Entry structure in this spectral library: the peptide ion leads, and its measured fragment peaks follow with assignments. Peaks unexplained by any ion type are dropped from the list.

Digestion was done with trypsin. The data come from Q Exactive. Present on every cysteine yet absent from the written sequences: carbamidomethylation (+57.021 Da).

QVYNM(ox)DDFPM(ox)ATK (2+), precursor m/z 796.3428
147.1119	17	y1
200.1379	82	a2
210.1222	5	b2-H2O
228.1323	32	b2
248.1588	12	y2
278.1120	10	internal YN
319.1959	11	y3
499.2839	33	y5-CH4SO
563.2825	100	y5
646.3522	5	y6-CH4SO
710.3497	41	y6
787.3296	21	precursor-H2O^2
825.3730	10	y7
940.3983	23	y8
1087.4336	4	y9
1137.4857	10	y10-CH4SO
1201.4711	4	y10
1300.5421	17	y11-CH4SO
1364.5386	11	y11
Match probability: 99%